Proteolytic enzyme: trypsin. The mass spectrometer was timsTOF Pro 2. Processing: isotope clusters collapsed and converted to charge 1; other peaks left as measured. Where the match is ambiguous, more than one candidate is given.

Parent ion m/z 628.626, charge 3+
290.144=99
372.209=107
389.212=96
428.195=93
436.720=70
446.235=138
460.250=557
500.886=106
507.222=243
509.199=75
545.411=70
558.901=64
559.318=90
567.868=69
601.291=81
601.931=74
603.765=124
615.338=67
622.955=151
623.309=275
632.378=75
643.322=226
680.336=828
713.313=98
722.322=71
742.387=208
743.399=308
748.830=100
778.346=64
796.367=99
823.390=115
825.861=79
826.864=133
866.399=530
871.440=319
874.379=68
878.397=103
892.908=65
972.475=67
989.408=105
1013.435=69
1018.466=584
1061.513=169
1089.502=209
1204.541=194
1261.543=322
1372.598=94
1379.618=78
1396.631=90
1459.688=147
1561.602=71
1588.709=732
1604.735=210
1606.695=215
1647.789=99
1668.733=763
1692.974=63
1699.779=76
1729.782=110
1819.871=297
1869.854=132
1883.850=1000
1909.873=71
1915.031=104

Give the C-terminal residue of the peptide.
R = arginine.

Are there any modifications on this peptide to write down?
Yes, specifically oxidation on M10.

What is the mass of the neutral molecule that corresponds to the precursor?
Taking the proton mass 1.00728 off the m/z and then multiplying by 3 gives 1882.856 Da.

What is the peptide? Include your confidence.
SKPGAAMVEM(+15.99)ADGYAVDR
Confidence in the match: very strong, 99%

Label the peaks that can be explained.
290.144 y2
389.212 y3
460.250 y4
623.309 y5
680.336 y6
866.399 y8
1013.435 y9
507.222 y9++
1372.598 y12
722.322 y13++
1668.733 y16
643.322 b7
742.387 b8
871.440 b9
1018.466 b10
1089.502 b11
1204.541 b12
1261.543 b13
778.346 y7-NH3
1379.618 y13-CH4SO
713.313 y13-H2O++
748.830 y14-H2O++
1604.735 y16-CH4SO
825.861 y16-H2O++
1061.513 a11
622.955 parent-NH3+++
1883.850 parent
428.195 internal-PGAAM

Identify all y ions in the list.
y2, y3, y4, y5, y6, y8, y9, y12, y13 and y16.

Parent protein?
Heterogeneous nuclear ribonucleoprotein L (Hnrnpl, Q8R081), residues 414 to 431.

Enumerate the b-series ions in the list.
b7, b8, b9, b10, b11, b12 and b13.

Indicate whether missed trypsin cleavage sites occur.
Missed cleavages: none.